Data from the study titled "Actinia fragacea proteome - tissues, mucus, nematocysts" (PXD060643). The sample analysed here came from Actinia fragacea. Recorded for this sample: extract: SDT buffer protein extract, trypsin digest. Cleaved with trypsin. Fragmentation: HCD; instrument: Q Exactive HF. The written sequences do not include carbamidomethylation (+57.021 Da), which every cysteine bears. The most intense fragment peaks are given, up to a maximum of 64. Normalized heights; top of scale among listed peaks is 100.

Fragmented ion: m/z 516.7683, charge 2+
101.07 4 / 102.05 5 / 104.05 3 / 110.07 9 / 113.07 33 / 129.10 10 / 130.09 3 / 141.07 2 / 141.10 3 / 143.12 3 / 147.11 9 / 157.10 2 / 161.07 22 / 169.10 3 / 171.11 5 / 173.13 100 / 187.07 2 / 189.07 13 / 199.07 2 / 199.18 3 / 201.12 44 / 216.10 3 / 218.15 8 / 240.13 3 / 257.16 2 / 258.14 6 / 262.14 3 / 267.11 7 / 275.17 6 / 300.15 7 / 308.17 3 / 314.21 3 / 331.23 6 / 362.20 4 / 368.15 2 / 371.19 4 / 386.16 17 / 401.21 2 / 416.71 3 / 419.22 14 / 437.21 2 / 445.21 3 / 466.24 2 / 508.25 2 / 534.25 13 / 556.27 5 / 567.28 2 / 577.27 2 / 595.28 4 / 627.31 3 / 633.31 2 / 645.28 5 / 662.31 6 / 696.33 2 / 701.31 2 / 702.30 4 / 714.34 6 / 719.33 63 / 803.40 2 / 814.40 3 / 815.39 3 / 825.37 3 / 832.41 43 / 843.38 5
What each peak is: 101.07 is Imm-Q | 129.10 is y1-H2O | 130.09 is y1-NH3 | 143.12 is LG-CO internal | 147.11 is y1 | 171.11 is LG internal | 173.13 is a2 | 201.12 is b2 | 216.10 is SQ internal | 257.16 is y2-H2O | 258.14 is y2-NH3 | 275.17 is y2 | 314.21 is b3 | 362.20 is y3 | 401.21 is y4-H2O | 416.71 is y8++ | 419.22 is y4 | 508.25 is precursor-NH3++ | 534.25 is y5 | 645.28 is y6-NH3 | 662.31 is y6 | 701.31 is y7-H2O | 702.30 is y7-NH3 | 719.33 is y7 | 814.40 is y8-H2O | 815.39 is y8-NH3 | 832.41 is y8
Best hit: SLLGQDGSQK
Match confidence: 99%
Error: -2.6 ppm | Share of listed intensity explained: 64% | Bond coverage: 8 of 9 | Measured neutral mass: 1031.522 Da | Peptide ends: one end was not made by the enzyme | Stretches of unproven order: S1-L2